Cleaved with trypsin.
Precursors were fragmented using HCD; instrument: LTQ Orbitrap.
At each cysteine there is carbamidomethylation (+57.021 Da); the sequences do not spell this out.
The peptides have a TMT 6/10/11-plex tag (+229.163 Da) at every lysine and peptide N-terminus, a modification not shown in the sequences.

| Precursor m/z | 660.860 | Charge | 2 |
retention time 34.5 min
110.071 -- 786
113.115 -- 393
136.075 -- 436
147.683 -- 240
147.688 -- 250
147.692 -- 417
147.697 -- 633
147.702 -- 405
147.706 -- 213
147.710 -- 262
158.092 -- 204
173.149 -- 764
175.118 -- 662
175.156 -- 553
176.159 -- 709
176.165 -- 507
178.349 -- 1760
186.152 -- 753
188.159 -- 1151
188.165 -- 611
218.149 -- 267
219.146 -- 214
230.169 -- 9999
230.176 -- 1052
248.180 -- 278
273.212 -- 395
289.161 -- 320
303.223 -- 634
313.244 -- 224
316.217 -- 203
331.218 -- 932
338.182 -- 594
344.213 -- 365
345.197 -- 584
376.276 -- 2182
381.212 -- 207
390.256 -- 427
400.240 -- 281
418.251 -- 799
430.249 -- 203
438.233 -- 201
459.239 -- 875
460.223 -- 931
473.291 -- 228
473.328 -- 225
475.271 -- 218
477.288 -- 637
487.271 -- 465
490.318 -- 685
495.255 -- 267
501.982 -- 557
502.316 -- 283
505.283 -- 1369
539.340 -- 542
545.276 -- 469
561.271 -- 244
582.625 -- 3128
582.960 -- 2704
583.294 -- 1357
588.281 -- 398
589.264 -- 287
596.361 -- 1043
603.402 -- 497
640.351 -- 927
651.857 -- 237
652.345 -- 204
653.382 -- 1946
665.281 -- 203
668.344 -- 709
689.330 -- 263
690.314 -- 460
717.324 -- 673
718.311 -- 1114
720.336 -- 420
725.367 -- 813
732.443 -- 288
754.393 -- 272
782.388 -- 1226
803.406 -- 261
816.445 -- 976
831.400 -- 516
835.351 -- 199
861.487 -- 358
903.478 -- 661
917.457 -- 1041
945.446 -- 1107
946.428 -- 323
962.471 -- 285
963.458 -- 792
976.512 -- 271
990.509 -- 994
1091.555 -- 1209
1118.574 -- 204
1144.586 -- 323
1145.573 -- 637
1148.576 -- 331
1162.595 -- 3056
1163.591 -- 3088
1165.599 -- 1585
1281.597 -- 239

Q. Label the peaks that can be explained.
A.
m/z 376.276: y1
m/z 539.340: y2
m/z 596.361: y3
m/z 653.382: y4
m/z 816.445: y5
m/z 903.478: y6
m/z 990.509: y7
m/z 331.218: b1
m/z 418.251: b2
m/z 505.283: b3
m/z 668.344: b4
m/z 725.367: b5
m/z 782.388: b6
m/z 945.446: b7
m/z 400.240: b2-18
m/z 487.271: b3-18
m/z 303.223: a1
m/z 390.256: a2
m/z 477.288: a3
m/z 640.351: a4
m/z 754.393: a6
m/z 917.457: a7
m/z 651.857: precursor-18^2+
m/z 652.345: precursor-17^2+
m/z 136.075: immonium Y
m/z 230.169: tag ion

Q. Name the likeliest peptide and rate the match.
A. TSSYGGYK
ID confidence: near certain, 99%
Close rivals: none

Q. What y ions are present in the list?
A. y1, y2, y3, y4, y5, y6 and y7.

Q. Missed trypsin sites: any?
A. No site was missed.